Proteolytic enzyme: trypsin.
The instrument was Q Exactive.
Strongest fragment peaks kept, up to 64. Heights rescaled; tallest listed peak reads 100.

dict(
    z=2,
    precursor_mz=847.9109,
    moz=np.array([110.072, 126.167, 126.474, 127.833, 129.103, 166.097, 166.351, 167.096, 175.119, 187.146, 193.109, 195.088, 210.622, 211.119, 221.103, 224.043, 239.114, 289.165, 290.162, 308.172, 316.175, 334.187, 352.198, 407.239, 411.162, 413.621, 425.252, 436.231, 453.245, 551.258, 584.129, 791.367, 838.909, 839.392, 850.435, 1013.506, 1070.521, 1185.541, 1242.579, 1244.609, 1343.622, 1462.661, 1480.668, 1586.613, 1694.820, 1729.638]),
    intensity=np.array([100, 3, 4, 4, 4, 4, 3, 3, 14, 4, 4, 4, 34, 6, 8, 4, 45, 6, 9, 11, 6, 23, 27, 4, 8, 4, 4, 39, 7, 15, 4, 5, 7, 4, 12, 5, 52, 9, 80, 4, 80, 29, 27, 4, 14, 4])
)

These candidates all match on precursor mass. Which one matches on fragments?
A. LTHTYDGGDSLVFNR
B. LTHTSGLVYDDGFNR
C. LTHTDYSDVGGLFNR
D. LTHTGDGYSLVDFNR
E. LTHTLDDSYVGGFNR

Candidate D, LTHTGDGYSLVDFNR.

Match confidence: almost certain
Fragment assignments: y1 175.12; y2 289.17; y3 436.23; y4 551.26; y7 850.44; y8 1013.51; y9 1070.52; y10 1185.54; y11 1242.58; y12 1343.62; y13 1480.67; y14^2+ 791.37; b3 352.20; b4 453.25; y13-H2O 1462.66; b3-H2O 334.19; a2 187.15; a4 425.25; precursor-H2O^2+ 838.91; precursor-NH3^2+ 839.39; precursor 1694.82; internal TH-CO 211.12; internal TH-H2O 221.10; internal TH 239.11; internal HTGD 411.16; immonium H 110.07